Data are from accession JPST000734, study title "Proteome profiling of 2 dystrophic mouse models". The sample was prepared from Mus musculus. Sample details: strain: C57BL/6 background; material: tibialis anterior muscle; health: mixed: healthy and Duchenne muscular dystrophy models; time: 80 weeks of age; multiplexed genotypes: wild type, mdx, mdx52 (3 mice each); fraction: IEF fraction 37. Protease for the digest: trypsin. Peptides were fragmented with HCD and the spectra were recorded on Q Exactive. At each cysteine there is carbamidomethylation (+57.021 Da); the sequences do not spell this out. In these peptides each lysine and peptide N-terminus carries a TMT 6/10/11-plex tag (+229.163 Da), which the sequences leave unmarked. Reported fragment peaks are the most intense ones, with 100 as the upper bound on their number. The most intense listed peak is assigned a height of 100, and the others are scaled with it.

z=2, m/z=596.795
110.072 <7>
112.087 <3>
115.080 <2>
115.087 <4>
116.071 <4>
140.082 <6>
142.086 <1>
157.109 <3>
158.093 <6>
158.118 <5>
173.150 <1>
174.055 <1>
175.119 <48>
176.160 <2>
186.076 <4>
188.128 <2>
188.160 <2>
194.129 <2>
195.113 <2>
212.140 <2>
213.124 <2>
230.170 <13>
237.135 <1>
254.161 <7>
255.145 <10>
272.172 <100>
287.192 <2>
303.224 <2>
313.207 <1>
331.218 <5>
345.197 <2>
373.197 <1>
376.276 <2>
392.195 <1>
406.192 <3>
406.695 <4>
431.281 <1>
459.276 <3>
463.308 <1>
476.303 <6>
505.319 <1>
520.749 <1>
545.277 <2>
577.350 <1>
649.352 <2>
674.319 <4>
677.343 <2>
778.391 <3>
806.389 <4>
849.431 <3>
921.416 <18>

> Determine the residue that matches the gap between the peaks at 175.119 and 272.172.
The residue matching the gap of 97.053 is proline (P), residue mass 97.053.

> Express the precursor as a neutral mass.
1191.575 Da, from (m/z − 1.00728) × 2.

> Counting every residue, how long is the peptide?
Peptide length = 7 residues.

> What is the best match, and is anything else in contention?
TQW[Dioxidation]EDPR (good, 90%)

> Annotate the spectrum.
y1	175.119
y2	272.172
b1	331.218
b2	459.276
b3	677.343
b4	806.389
b5	921.416
y1-H2O	157.109
y1-NH3	158.093
y2-H2O	254.161
y2-NH3	255.145
a1	303.224
a2	431.281
a3	649.352
a4	778.391
imm R-NH3	112.087
cleaved tag	230.170